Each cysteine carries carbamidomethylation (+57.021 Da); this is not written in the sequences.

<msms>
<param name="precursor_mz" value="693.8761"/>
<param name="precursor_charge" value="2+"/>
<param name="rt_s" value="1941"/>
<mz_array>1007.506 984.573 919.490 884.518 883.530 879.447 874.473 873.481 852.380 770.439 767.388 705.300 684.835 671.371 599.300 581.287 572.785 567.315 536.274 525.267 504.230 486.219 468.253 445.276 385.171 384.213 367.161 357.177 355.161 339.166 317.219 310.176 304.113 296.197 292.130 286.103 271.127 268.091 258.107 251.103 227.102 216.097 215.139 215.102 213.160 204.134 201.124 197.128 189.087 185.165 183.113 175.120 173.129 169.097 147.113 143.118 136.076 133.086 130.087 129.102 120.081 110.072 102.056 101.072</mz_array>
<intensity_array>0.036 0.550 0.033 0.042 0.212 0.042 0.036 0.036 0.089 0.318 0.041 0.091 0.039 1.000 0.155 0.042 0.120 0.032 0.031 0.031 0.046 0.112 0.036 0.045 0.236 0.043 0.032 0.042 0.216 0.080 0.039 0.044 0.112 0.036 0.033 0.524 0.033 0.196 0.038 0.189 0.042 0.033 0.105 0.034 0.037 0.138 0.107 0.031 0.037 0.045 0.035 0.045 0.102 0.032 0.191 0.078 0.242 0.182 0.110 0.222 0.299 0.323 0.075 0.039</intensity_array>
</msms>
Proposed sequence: N[Deamidated]STVTLVPEQIGK (confidence 99%)
Theoretical neutral mass: 1385.7402 Da
Cleavages seen: 9 of 12
Protein: TOM1-like protein 1 (TOM1L1, O75674)
Organism: Homo sapiens
Matched peaks: y6 = 671.37, y9 = 984.57, b3-H2O = 286.10, y7 = 770.44, b4-H2O = 385.17, y1-H2O = 129.10, PEQ internal = 355.16, y8 = 883.53, y1 = 147.11, b6-H2O = 599.30, y2 = 204.13, b3 = 304.11, b5-H2O = 486.22, y1-NH3 = 130.09, TV internal = 201.12, TL internal = 215.14, TV-CO internal = 173.13, imm(E) = 102.06, b5 = 504.23, LV-CO internal = 185.17, y4 = 445.28, PE internal = 227.10, y3 = 317.22, imm(Q) = 101.07, EQ internal = 258.11, ST internal = 189.09, LV internal = 213.16, TV-H2O internal = 183.11, VP internal = 197.13, PEQIG internal = 525.27

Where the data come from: Sample: Homo sapiens. Sample conditions: run type: fraction series; strain: MHCC97H; material: cells; health: hepatocellular carcinoma; method: Q Exactive, data-dependent LC-MS/MS; fraction: fraction 1. Fragmentation was done with HCD.